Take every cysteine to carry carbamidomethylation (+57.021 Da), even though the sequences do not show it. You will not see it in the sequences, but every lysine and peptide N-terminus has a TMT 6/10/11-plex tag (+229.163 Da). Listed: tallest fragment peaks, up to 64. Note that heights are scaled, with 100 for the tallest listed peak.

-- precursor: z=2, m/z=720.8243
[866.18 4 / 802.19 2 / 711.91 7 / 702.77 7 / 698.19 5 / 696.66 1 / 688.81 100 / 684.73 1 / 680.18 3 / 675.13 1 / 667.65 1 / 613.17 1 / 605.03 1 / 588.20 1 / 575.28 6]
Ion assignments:
866.18  y8
575.28  b3
711.91  prec-H2O²⁺
Candidate: TEDNM(ox)GGCGVR (toss-up, 60%); alternatively something else (toss-up, 40%)
Measured neutral mass: 1439.634 Da

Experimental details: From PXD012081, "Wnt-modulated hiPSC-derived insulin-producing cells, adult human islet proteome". The sample originates from Homo sapiens. The sample: run type: fraction series; material: hiPSC-derived pancreatic endocrine cells and adult pancreatic islets (mixed in TMT pool); extract: basic pH reversed-phase peptide fraction. enzyme=trypsin. MS instrument: Orbitrap Fusion | fragmentation: CID. Fragment masses are of low resolution, good to about 0.5 m/z.